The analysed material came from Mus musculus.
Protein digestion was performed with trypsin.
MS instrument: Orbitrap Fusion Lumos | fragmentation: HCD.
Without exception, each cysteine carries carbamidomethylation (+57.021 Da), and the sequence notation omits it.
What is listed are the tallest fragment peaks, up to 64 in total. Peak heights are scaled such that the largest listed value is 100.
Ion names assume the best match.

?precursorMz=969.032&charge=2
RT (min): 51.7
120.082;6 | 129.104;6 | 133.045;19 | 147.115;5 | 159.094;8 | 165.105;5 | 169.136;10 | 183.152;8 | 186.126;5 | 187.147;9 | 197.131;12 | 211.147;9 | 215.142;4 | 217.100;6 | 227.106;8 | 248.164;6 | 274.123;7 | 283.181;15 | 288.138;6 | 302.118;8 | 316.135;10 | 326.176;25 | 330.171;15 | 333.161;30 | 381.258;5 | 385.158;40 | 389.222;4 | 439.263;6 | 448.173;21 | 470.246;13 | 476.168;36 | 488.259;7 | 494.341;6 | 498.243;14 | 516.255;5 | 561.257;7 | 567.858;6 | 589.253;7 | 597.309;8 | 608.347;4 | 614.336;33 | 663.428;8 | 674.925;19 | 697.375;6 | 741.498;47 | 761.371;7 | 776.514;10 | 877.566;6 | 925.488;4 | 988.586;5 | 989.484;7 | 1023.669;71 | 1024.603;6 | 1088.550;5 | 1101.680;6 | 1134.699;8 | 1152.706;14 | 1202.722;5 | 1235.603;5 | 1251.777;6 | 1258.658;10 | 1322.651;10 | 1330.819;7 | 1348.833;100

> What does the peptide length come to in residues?
A total of 18 residues.

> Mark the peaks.
120.082 is imm. F | 129.104 is y1-H2O | 133.045 is imm. C(cam) | 147.115 is y1 | 169.136 is internal PV-CO | 183.152 is internal IP-CO | 186.126 is internal GK | 187.147 is internal LT-CO | 197.131 is internal PV | 211.147 is internal IP | 215.142 is internal LT | 227.106 is internal EP | 248.164 is y2 | 274.123 is internal CI | 283.181 is internal PGK | 288.138 is a3 | 316.135 is b3 | 326.176 is internal PVE | 381.258 is internal PGLL | 439.263 is internal IPVE | 448.173 is a4 | 476.168 is b4 | 494.341 is internal PGLLL | 561.257 is a5 | 567.858 is y11-H2O++ | 589.253 is b5 | 608.347 is internal PVEPGK | 674.925 is y13++ | 741.498 is y7 | 1023.669 is y10 | 1134.699 is y11-H2O | 1152.706 is y11 | 1251.777 is y12 | 1330.819 is y13-H2O | 1348.833 is y13

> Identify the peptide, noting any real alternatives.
{"[Gln->pyro-Glu]-QGFCIPVEPGKPGLLLTK": "very high"}

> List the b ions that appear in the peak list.
b3, b4 and b5.

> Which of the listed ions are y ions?
y1, y2, y7, y10, y11, y12 and y13.

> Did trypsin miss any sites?
None were missed.

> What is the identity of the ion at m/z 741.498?
The ion observed at m/z 741.498 is y7. It represents the last 7 residues (PGLLLTK), charge 1+.